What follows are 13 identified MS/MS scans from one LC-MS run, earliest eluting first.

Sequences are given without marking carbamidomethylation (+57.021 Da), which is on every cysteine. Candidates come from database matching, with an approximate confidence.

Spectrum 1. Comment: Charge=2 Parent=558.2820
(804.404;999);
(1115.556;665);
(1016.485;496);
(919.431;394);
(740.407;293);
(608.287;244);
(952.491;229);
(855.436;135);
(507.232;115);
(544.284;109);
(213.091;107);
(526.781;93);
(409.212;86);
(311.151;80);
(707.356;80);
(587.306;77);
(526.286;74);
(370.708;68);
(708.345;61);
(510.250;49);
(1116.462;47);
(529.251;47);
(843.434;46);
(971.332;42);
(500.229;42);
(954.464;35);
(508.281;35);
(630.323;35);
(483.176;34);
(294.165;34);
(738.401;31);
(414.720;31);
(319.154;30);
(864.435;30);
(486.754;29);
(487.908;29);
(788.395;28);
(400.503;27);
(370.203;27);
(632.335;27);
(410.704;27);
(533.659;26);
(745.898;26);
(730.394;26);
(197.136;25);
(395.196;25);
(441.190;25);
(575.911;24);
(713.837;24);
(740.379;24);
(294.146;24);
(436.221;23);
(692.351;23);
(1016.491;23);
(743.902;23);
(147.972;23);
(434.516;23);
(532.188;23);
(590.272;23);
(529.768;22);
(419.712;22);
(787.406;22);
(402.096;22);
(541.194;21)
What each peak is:
| m/z | ion |
|---|---|
| 507.232 | y4 |
| 608.287 | y5 +T |
| 707.356 | y6 +V |
| 804.404 | y7 +P |
| 919.431 | y8 +D |
| 1016.485 | y9 +P |
| 409.212 | b4 |
| 508.281 | b5 +V |
| 544.284 | y5-CH4SO |
| 590.272 | y5-H2O |
| 740.407 | y7-CH4SO |
| 855.436 | y8-CH4SO |
| 952.491 | y9-CH4SO |
| 500.229 | y9-NH3++ |
| 294.146 | b3-H2O |
| 526.286 | prec-CH4SO++ |
| 1115.556 | prec |
Ranked matches:
- VPDPVTGQM[Oxidation]R, 99%
PTMs: oxidation on M9
Intensity explained: 71%
Stretches of unproven order: G7-R10

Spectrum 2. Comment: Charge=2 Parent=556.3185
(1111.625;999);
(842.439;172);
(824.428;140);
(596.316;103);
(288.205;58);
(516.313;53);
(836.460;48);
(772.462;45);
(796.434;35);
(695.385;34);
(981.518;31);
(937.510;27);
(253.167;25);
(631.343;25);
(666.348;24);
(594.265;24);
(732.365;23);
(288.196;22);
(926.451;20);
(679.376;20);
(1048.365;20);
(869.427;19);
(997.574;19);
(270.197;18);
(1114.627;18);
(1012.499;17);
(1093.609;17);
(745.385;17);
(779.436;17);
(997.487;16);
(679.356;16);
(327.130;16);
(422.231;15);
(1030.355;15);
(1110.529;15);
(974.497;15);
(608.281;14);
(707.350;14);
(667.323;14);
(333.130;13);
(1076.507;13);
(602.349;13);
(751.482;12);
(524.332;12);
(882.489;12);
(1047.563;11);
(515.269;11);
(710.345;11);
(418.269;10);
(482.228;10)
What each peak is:
| m/z | ion |
|---|---|
| 288.205 | y2 +IR |
| 516.313 | y4 +VE |
| 631.343 | y5 +D |
| 745.385 | y6 +N |
| 842.439 | y7 +P |
| 596.316 | b5 |
| 695.385 | b6 +V |
| 824.428 | b7 +E |
| 937.510 | b8 +I |
| 981.518 | y8-NH3 |
| 253.167 | b2-NH3 |
| 796.434 | a7 |
| 1111.625 | prec |
| 327.130 | int. PND |
Ranked matches:
- LRPNDVEIR, 99%
PTMs: none
Intensity explained: 73%
Stretches of unproven order: L1-R2

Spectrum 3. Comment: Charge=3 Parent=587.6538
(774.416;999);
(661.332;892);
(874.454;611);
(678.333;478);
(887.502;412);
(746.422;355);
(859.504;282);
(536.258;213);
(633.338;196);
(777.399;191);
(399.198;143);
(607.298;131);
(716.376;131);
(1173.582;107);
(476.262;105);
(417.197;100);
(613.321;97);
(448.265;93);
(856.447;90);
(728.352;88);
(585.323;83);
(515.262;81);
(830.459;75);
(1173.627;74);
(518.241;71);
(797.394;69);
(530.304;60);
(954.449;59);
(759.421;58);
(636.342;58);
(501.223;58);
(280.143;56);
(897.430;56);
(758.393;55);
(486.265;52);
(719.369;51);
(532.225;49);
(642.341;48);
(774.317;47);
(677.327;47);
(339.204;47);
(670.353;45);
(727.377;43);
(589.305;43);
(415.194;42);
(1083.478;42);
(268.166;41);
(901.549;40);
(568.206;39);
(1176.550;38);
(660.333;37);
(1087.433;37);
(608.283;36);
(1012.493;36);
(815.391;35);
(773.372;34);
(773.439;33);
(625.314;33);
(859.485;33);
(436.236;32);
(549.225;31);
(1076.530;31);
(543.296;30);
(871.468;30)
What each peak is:
| m/z | ion |
|---|---|
| 399.198 | y3 +HDK |
| 536.258 | y4 +H |
| 607.298 | y5 +A |
| 678.333 | y6 +A |
| 777.399 | y7 +V |
| 874.454 | y8 +P |
| 661.332 | b5 |
| 774.416 | b6 +I |
| 887.502 | b7 +I |
| 856.447 | y8-H2O |
| 515.262 | b4-NH3 |
| 633.338 | a5 |
| 746.422 | a6 |
| 859.504 | a7 |
| 268.166 | int. PVA |
| 280.143 | int. AAH |
| 339.204 | int. PVAA |
| 415.194 | int. REE |
| 417.197 | int. AAHH |
| 476.262 | int. PVAAH |
| 613.321 | int. PVAAHH |
Ranked matches:
- FVREEIIPVAAHHDK, 99%
PTMs: none
Intensity explained: 71%
Stretches of unproven order: F1-E5, H13-K15

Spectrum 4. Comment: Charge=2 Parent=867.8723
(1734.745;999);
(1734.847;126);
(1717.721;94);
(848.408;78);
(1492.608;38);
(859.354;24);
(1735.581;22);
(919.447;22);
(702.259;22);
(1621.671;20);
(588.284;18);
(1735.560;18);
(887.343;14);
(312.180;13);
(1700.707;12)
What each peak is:
| m/z | ion |
|---|---|
| 312.180 | y2 +HR |
| 588.284 | y4 +FE |
| 848.408 | y6 +PY |
| 919.447 | y7 +A |
| 1492.608 | y12 |
| 1621.671 | y13 +E |
| 702.259 | b6 |
| 887.343 | b8 +NA |
| 859.354 | prec-NH3++ |
| 1734.745 | prec |
Ranked matches:
- IEDDNDNAPYFEHR, 99%
PTMs: none
Intensity explained: 82%
Stretches of unproven order: D3-D6, P9-Y10, F11-E12, H13-R14

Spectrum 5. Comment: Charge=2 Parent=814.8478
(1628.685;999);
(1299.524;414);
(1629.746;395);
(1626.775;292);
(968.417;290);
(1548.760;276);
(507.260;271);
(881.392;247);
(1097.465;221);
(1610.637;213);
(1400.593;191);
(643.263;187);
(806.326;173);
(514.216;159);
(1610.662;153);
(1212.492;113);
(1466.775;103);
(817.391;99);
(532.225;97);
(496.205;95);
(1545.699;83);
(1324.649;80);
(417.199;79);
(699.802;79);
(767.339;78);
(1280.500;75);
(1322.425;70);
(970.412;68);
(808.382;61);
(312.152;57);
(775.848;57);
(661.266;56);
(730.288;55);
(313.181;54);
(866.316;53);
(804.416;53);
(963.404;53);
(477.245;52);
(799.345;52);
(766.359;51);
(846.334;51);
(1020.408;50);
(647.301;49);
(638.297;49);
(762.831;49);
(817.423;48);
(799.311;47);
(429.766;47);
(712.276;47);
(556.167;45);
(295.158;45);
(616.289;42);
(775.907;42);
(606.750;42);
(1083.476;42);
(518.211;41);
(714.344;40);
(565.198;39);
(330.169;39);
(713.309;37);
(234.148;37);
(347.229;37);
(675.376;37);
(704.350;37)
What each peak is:
| m/z | ion |
|---|---|
| 234.148 | y2 +SK |
| 347.229 | y3 +L |
| 507.260 | y4 +C |
| 638.297 | y5 +M |
| 766.359 | y6 +Q |
| 881.392 | y7 +D |
| 968.417 | y8 +S |
| 1097.465 | y9 +E |
| 1212.492 | y10 +D |
| 606.750 | y10++ |
| 1299.524 | y11 +S |
| 699.802 | y12++ +V |
| 330.169 | b3 +ETV |
| 417.199 | b4 +S |
| 532.225 | b5 +D |
| 661.266 | b6 +E |
| 312.152 | b3-H2O |
| 514.216 | b5-H2O |
| 643.263 | b6-H2O |
| 730.288 | b7-H2O |
| 806.326 | prec-NH3++ |
| 1628.685 | prec |
Ranked matches:
- ETVSDESDQMCLSK, 99%
PTMs: only the fixed ones
Intensity explained: 51%
Stretches of unproven order: E1-T2, S13-K14

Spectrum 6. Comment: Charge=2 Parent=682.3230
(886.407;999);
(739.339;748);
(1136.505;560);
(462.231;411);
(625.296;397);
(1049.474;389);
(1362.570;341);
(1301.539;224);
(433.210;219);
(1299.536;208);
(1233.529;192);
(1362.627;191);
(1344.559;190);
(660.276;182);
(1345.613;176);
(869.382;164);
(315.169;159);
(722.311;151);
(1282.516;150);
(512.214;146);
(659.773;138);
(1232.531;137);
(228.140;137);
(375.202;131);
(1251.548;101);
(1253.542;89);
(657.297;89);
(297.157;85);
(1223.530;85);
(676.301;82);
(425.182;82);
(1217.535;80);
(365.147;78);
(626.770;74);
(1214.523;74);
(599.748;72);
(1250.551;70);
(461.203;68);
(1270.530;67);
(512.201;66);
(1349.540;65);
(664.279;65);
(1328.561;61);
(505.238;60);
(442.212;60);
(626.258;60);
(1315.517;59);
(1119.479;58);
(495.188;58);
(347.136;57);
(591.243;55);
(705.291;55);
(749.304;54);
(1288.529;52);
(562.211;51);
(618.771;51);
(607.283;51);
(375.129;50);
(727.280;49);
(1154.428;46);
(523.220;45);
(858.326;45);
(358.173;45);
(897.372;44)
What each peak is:
| m/z | ion |
|---|---|
| 375.202 | y3 +NNK |
| 462.231 | y4 +S |
| 886.407 | y7 +FNY |
| 1049.474 | y8 +Y |
| 1136.505 | y9 +S |
| 1250.551 | y10 +N |
| 315.169 | b3 +INS |
| 625.296 | b5 +YF |
| 739.339 | b6 +N |
| 1217.535 | b10 |
| 358.173 | y3-NH3 |
| 869.382 | y7-NH3 |
| 1119.479 | y9-NH3 |
| 1232.531 | y10-H2O |
| 1233.529 | y10-NH3 |
| 297.157 | b3-H2O |
| 461.203 | b4-NH3 |
| 607.283 | b5-H2O |
| 722.311 | b6-NH3 |
| 347.136 | int. NSY-H2O |
| 365.147 | int. NSY |
| 425.182 | int. YFN |
| 512.214 | int. NSYF |
| 1251.548 | y10 isotope |
Ranked matches:
- INSYFNYSNNK, 99%
PTMs: none
Intensity explained: 58%
Source protein: Rhoptry neck protein 4 (PBANKA_0932000, A0A509AKE3)
Residues: 633-643
Organism: Plasmodium berghei
Stretches of unproven order: none

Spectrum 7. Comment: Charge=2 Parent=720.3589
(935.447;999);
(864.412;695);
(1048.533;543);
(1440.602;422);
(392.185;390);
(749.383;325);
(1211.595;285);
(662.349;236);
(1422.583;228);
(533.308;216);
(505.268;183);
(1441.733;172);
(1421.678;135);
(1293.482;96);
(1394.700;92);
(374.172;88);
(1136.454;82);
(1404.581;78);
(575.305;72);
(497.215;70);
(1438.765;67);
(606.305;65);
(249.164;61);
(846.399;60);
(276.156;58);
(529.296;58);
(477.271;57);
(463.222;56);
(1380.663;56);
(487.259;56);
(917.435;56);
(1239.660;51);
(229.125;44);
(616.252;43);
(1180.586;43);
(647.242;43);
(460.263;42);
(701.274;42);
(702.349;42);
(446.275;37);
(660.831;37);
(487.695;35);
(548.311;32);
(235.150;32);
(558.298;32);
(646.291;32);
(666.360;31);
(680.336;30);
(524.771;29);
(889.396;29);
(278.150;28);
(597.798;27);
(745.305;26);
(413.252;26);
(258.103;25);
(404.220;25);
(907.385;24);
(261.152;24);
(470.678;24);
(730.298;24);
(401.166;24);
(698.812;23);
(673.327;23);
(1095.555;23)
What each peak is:
| m/z | ion |
|---|---|
| 446.275 | y4 |
| 533.308 | y5 +S |
| 662.349 | y6 +E |
| 749.383 | y7 +S |
| 864.412 | y8 +D |
| 935.447 | y9 +A |
| 1048.533 | y10 +L |
| 524.771 | y10++ |
| 1211.595 | y11 +Y |
| 606.305 | y11++ |
| 392.185 | b3 +EVY |
| 505.268 | b4 +L |
| 846.399 | y8-H2O |
| 917.435 | y9-H2O |
| 374.172 | b3-H2O |
| 487.259 | b4-H2O |
| 558.298 | b5-H2O |
| 673.327 | b6-H2O |
| 889.396 | b8-H2O |
| 477.271 | a4 |
| 463.222 | int. YLAD |
Ranked matches:
- EVYLADSESSAIR, 99%
PTMs: none
Intensity explained: 63%
Stretches of unproven order: E1-V2, S10-R13

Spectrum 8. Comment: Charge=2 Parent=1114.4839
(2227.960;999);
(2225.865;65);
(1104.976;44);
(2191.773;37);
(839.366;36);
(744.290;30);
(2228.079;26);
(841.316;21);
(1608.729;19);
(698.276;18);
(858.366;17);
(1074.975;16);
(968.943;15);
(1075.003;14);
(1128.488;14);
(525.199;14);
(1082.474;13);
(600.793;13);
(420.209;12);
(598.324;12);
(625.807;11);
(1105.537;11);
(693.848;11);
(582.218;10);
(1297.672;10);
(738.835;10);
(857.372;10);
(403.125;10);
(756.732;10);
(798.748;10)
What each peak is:
| m/z | ion |
|---|---|
| 420.209 | y4 |
| 841.316 | y7 +CCT |
| 1082.474 | y10 +GAL |
| 744.290 | b6 |
| 857.372 | b7 +I |
| 839.366 | b7-H2O |
| 1128.488 | b10-H2O |
| 2227.960 | prec |
Ranked matches:
- YESNSYITSTGALCCTSGEK, 90%
PTMs: only the fixed ones
Intensity explained: 74%
Source protein: phosphoenolpyruvate carboxykinase (ATP) (PBANKA_1355900, A0A509AQU4)
Residues: 72-91
Organism: Plasmodium berghei
Stretches of unproven order: Y1-Y6, T8-T10, G11-L13, C14-T16, S17-K20

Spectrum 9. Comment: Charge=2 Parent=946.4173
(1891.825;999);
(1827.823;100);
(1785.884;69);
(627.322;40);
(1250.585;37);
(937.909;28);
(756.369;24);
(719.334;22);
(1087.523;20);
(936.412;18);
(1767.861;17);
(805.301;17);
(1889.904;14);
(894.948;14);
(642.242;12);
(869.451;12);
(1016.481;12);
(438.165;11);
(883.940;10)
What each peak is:
| m/z | ion |
|---|---|
| 627.322 | y5 |
| 756.369 | y6 +E |
| 869.451 | y7 +L |
| 1016.481 | y8 +M[Oxidation] |
| 1087.523 | y9 +A |
| 1250.585 | y10 +Y |
| 642.242 | b6 |
| 805.301 | b7 +Y |
| 438.165 | b4-H2O |
| 937.909 | prec-NH3++ |
| 1891.825 | prec |
Ranked matches:
- [Gln->pyro-Glu]-QNTEGEYAM[Oxidation]LEHESVR, 90%
PTMs: cyclisation to pyroglutamate on the N-terminus and oxidation on M9
Intensity explained: 82%
Stretches of unproven order: Q1-E6, H12-R16

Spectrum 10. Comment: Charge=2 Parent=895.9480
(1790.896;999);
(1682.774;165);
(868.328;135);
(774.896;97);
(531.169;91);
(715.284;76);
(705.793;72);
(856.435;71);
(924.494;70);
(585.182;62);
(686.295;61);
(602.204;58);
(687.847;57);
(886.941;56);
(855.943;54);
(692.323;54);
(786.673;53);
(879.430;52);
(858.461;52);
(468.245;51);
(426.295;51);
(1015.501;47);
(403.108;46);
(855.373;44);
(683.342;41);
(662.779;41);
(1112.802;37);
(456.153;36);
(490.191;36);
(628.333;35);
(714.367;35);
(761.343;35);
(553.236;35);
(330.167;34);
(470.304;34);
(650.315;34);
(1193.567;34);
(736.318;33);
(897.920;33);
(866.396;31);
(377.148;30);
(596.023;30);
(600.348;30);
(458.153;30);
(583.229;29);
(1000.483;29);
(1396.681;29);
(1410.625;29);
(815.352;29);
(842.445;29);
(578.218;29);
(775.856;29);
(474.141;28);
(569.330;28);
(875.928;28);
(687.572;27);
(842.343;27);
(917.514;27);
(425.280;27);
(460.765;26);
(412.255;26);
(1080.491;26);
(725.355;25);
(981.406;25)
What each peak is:
| m/z | ion |
|---|---|
| 692.323 | y6 |
| 761.343 | y14++ |
| 470.304 | b5 |
| 714.367 | b7 +ED |
| 1000.483 | b10 +GTQ |
| 1396.681 | b14-H2O |
| 886.941 | prec-H2O++ |
Ranked matches:
- LGVLSEDGTQVSDISDR, 90%
PTMs: none
Intensity explained: 7%
Stretches of unproven order: L1-V3, L4-S5, E6-D7, G8-Q10, S12-R17

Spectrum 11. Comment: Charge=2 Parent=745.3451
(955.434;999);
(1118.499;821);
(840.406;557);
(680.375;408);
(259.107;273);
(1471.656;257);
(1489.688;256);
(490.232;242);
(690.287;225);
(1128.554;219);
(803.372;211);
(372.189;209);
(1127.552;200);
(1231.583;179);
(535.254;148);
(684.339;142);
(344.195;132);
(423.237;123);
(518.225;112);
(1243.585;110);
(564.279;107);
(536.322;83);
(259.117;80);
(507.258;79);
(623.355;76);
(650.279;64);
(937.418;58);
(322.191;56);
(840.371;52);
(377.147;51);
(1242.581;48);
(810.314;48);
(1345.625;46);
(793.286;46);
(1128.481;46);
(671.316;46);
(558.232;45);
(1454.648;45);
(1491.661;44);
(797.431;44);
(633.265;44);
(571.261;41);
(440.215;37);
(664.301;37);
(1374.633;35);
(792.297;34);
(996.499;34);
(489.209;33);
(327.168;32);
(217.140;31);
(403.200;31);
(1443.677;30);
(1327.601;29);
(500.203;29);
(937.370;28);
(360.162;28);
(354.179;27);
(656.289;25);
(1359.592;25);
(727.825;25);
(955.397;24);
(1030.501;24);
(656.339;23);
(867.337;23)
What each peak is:
| m/z | ion |
|---|---|
| 322.191 | y2 +FR |
| 423.237 | y3 +T |
| 536.322 | y4 +L |
| 623.355 | y5 +S |
| 680.375 | y6 +G |
| 840.406 | y7 +C |
| 955.434 | y8 +D |
| 1118.499 | y9 +Y |
| 1231.583 | y10 +L |
| 1345.625 | y11 +N |
| 259.107 | b3 +SGN |
| 372.189 | b4 +L |
| 535.254 | b5 +Y |
| 650.279 | b6 +D |
| 810.314 | b7 +C |
| 867.337 | b8 +G |
| 937.418 | y8-H2O |
| 354.179 | b4-H2O |
| 518.225 | b5-NH3 |
| 792.297 | b7-H2O |
| 793.286 | b7-NH3 |
| 344.195 | a4 |
| 507.258 | a5 |
| 1489.688 | prec |
Ranked matches:
- SGNLYDCGSLTFR, 99%
PTMs: only the fixed ones
Intensity explained: 63%
Stretches of unproven order: S1-G2, F12-R13

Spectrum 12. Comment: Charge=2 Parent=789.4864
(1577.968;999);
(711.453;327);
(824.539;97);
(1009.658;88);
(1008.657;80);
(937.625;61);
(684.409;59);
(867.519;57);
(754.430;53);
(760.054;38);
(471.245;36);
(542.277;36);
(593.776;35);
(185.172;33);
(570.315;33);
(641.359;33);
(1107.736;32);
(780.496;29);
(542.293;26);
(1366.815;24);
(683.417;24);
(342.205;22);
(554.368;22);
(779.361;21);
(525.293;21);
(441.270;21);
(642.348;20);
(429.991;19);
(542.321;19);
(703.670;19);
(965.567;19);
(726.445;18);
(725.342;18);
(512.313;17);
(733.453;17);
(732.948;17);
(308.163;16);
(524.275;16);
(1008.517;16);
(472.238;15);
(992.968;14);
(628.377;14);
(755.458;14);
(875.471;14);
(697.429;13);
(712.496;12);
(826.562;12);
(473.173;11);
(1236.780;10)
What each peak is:
| m/z | ion |
|---|---|
| 711.453 | y6 |
| 824.539 | y7 +I |
| 937.625 | y8 +I |
| 1008.657 | y9 +A |
| 1107.736 | y10 +V |
| 554.368 | y10++ |
| 1236.780 | y11 +E |
| 683.417 | y12++ +E |
| 732.948 | y13++ +V |
| 342.205 | b3 +IVE |
| 471.245 | b4 +E |
| 570.315 | b5 +V |
| 641.359 | b6 +A |
| 754.430 | b7 +I |
| 867.519 | b8 +I |
| 542.321 | a5 |
| 726.445 | a7 |
| 1577.968 | prec |
| 733.453 | y13++ isotope |
| 1009.658 | y9 isotope |
Ranked matches:
- IVEEVAIIPTKPLR, 99%
PTMs: none
Intensity explained: 77%
Stretches of unproven order: P9-R14

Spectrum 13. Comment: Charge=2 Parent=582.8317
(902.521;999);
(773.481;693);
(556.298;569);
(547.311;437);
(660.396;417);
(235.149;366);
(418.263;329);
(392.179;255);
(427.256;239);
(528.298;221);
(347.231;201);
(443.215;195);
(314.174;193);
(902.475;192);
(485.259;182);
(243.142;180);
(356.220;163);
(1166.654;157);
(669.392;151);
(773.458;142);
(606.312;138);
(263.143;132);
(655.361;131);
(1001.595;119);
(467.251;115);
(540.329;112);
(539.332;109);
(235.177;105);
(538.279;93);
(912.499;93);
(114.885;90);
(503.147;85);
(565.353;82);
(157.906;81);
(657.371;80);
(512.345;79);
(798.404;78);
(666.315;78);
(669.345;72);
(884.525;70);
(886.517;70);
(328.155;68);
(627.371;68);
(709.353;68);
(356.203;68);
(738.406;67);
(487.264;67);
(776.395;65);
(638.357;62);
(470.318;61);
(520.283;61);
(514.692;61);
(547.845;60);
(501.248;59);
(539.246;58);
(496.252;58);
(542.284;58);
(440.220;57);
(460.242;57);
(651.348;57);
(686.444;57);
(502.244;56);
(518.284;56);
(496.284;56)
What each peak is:
| m/z | ion |
|---|---|
| 347.231 | y3 +ISK |
| 418.263 | y4 +A |
| 547.311 | y5 +E |
| 660.396 | y6 +L |
| 773.481 | y7 +L |
| 902.521 | y8 +E |
| 1001.595 | y9 +V |
| 263.143 | b2 +YV |
| 392.179 | b3 +E |
| 235.149 | a2 |
| 314.174 | int. LEA |
| 356.220 | int. ELL |
| 427.256 | int. LLEA |
Ranked matches:
- YVELLEAISK, 99%
PTMs: none
Intensity explained: 47%
Stretches of unproven order: I8-K10

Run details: Digestion of the proteins employed trypsin. Data were collected on timsTOF Pro.